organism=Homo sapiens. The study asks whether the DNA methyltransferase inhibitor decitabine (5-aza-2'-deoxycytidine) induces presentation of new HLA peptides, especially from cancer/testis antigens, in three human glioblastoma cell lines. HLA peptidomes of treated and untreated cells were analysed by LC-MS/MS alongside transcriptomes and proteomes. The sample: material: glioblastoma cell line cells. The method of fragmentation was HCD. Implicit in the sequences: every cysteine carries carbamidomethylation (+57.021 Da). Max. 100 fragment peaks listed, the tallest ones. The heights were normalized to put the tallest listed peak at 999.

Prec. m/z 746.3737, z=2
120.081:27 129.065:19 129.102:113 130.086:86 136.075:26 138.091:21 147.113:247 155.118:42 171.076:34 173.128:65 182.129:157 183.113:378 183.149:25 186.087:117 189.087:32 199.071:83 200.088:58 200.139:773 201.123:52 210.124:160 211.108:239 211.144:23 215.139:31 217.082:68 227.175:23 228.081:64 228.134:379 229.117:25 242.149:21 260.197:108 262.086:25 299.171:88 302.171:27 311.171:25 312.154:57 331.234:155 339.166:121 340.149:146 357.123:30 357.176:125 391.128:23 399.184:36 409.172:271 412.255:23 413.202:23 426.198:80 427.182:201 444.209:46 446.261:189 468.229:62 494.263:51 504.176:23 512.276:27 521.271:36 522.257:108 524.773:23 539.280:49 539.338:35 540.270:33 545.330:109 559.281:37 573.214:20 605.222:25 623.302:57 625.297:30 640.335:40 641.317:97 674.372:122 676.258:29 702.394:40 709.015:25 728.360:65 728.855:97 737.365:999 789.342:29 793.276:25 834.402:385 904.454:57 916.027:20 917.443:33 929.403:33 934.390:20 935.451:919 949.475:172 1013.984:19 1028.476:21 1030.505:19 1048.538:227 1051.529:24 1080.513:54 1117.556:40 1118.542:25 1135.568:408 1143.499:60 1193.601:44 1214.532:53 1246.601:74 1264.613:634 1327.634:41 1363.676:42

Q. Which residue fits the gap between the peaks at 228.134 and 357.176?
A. A difference of 129.042 is observed; it matches glutamine (Q) with deamidation, residue mass 129.043.

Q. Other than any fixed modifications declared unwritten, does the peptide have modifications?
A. Yes, namely deamidation on Q3.

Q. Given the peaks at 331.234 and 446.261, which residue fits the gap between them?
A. Peak-to-peak difference 115.027; matches aspartate (D), residue mass 115.027.

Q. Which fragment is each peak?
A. y_1 (147.113), y_2 (260.197), y_3 (331.234), y_4 (446.261), y_5 (545.330), y_6 (674.372), y_7 (834.402), y_8 (935.451), y_8²⁺ (468.229), y_9 (1048.538), y_9²⁺ (524.773), y_10 (1135.568), y_11 (1264.613), y_12 (1363.676), b_2 (228.134), b_3 (357.176), b_4 (444.209), y_1-H2O (129.102), y_1-NH3 (130.086), y_8-H2O (917.443), y_10-H2O (1117.556), y_10-NH3 (1118.542), y_10-H2O²⁺ (559.281), y_11-H2O (1246.601), b_2-H2O (210.124), b_2-NH3 (211.108), b_3-H2O (339.166), b_3-NH3 (340.149), b_4-H2O (426.198), b_4-NH3 (427.182), b_5-H2O (539.280), b_5-NH3 (540.270), b_6-H2O (640.335), b_6-NH3 (641.317), b_8-H2O (929.403), b_9-H2O (1028.476), b_10-H2O (1143.499), b_11-H2O (1214.532), a_2 (200.139), precursor-H2O²⁺ (737.365), internal SL-CO (173.128), internal SL-H2O (183.113), internal Q[Deamidated]S-CO (189.087), internal Q[Deamidated]S-H2O (199.071), internal SL (201.123), internal LT (215.139), internal Q[Deamidated]S (217.082), internal VQ[Deamidated] (229.117), internal TC (262.086), internal SLT (302.171), internal TCE (391.128), internal CEVD (504.176)

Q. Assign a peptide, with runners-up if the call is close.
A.
1) QVQ[Deamidated]SLTCEVDALK - very high

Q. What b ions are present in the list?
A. b2, b3 and b4.

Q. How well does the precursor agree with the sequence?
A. A theoretical m/z of 746.3716 puts the error at +2.8 ppm.